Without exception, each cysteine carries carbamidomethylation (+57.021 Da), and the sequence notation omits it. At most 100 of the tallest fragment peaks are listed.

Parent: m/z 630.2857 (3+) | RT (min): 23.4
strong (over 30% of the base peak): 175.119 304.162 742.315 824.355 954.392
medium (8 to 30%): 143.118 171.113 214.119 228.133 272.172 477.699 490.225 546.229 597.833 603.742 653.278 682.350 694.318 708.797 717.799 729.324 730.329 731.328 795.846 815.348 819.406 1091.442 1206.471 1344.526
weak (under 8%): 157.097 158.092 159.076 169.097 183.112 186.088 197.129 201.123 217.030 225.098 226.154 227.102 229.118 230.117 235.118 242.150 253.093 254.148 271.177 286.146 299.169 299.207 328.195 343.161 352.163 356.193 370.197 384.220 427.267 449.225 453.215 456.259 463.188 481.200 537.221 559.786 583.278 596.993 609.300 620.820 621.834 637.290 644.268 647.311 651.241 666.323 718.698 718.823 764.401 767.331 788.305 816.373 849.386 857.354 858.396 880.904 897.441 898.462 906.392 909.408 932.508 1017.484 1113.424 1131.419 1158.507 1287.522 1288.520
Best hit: AGLGGVEVDHPDHDADER, probability 0.99
Elemental formula: C77H117N25O31 | Mass error: +0.3 ppm | Cleavages seen: 14 of 17 | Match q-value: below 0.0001 | Species: Frankia alni | Residues whose order the peaks leave open: P11-D12, H13-D14, A15-D16
Matched peaks: {"internal GL-CO": 143.118, "internal GV": 157.097, "y1-NH3": 158.092, "internal GL": 171.113, "y1": 175.119, "internal VE-CO": 201.123, "internal GGV": 214.119, "internal DH-CO": 225.098, "internal GLG": 228.133, "internal VE": 229.118, "internal HP": 235.118, "b3": 242.150, "internal DH": 253.093, "a4": 271.177, "b4": 299.169, "y2": 304.162, "internal GGVE": 343.161, "internal VDH": 352.163, "b5": 356.193, "y8++": 477.699, "y4": 490.225, "y9-H2O++": 537.221, "y9++": 546.229, "y10++": 603.742, "y11-H2O++": 644.268, "internal PDHDAD": 651.241, "y11++": 653.278, "y12-H2O++": 708.797, "y12++": 717.799, "y6": 742.315, "y13++": 767.331, "y14++": 795.846, "y15-H2O++": 815.348, "y15++": 824.355, "y16++": 880.904, "y17++": 909.408, "y8": 954.392, "y9": 1091.442, "y10": 1206.471, "y11-H2O": 1287.522, "y11-NH3": 1288.520}

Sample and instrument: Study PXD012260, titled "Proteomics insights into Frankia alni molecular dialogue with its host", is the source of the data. Sample: Frankia alni ACN14a. The sample: strain: ACN14a. Proteolysis was carried out with trypsin. MS used: Q Exactive.